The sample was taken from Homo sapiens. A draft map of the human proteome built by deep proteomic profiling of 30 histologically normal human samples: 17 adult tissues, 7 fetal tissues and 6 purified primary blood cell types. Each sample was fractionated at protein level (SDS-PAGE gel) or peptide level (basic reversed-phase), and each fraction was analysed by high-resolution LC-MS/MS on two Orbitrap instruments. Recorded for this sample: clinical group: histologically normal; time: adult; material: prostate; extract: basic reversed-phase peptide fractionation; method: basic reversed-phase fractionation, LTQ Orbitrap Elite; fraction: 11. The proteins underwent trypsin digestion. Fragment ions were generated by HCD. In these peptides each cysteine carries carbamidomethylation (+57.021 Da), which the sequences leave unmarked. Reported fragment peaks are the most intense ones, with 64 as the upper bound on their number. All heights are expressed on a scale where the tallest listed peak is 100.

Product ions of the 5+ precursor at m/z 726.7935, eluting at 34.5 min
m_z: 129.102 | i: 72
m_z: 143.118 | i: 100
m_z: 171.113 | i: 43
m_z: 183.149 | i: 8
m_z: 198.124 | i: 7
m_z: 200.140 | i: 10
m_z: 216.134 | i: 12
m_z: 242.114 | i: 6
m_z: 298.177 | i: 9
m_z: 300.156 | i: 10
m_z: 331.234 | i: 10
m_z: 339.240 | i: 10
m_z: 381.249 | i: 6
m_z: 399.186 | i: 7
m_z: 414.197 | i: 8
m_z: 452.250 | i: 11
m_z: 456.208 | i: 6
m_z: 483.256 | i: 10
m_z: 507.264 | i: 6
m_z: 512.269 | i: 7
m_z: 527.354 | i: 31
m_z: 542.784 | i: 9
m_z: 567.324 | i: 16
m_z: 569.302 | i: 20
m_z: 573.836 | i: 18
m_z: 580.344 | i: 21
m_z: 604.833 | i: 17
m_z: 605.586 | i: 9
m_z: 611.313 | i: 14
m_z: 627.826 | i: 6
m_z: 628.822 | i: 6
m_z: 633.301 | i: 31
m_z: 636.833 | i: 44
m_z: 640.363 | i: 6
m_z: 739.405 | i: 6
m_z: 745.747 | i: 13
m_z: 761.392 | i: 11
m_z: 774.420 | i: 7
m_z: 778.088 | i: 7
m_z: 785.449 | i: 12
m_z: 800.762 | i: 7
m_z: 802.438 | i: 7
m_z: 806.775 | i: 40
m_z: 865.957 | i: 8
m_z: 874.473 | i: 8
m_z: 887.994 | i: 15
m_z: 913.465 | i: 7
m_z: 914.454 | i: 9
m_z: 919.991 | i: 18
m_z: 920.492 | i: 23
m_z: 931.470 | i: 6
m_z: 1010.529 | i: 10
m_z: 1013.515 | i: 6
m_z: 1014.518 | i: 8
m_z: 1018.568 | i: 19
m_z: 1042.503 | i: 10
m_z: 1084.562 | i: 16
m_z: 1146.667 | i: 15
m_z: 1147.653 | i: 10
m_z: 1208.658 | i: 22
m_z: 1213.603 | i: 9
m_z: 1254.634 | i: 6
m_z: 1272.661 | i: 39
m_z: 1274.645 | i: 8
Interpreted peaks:
129.102,y1-H2O
143.118,a2
171.113,b2
198.124,int(SK-H2O)
200.140,y2-H2O
216.134,int(SK)
242.114,int(PSG)
298.177,int(PLS)
300.156,b3
339.240,int(KPL)
399.186,int(PAET)
452.250,int(PSGPL)
456.208,b5-H2O
483.256,int(PLSNA)
507.264,b10²⁺
512.269,int(PAETL)
542.784,b11²⁺
567.324,int(PVGNAK)
569.302,y6-CH4SO
580.344,int(PSGPLK)
604.833,y12-CH4SO²⁺
611.313,int(PLSNAQ)
627.826,y12-H2O²⁺
633.301,y6
636.833,y12²⁺
640.363,int(PAETLK)
761.392,y7
774.420,y23³⁺
806.775,y24³⁺
874.473,y8
887.994,y18-CH4SO²⁺
919.991,y18²⁺
920.492,y18²⁺ iso1
1013.515,b10
1084.562,b11
1208.658,y12-CH4SO
1272.661,y12
Top hit: AVESSKPLSNAQPSGPLKPVGNAKPAETLKPM[+15.9949]GNAK (90%)
Error: +1.8 ppm | Backbone bonds with an ion: 11 of 35 | Protein match: Myosin light chain kinase, smooth muscle (MYLK, Q15746) | Protein positions: 1007-1042 | Protein's organism: Homo sapiens | Order not shown by the fragments: A1-V2, S4-N10, S14-K18, P19-K24, P25-T28, P31-K36